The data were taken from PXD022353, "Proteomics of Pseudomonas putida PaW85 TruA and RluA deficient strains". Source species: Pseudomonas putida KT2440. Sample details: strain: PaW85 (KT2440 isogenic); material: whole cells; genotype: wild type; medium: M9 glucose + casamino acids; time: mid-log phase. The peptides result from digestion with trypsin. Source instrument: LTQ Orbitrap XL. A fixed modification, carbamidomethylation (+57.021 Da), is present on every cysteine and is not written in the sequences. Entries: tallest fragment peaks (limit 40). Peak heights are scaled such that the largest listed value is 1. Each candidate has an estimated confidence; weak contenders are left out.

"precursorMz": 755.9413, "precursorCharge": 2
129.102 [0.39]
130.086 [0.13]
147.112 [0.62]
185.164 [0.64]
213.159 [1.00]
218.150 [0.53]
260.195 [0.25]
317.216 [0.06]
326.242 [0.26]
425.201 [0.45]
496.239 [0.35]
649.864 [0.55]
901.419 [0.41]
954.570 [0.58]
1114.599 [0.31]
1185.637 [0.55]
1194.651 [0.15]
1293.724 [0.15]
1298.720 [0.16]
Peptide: LVIACPDRVGIVAK
ID confidence: 0.99
Share of listed intensity explained: 81%
Bonds covered: 7 of 13
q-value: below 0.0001
Protein: Formyltetrahydrofolate deformylase (purU-II, Q88N49)
Protein positions: 6-19
Neutral mass: 1509.868 Da
Assignments: 129.102 = y1-H2O; 130.086 = y1-NH3; 147.112 = y1; 185.164 = a2; 213.159 = b2; 218.150 = y2; 317.216 = y3; 326.242 = b3; 649.864 = y12++; 954.570 = y9; 1114.599 = y10; 1185.637 = y11; 1194.651 = b11; 1293.724 = b12; 1298.720 = y12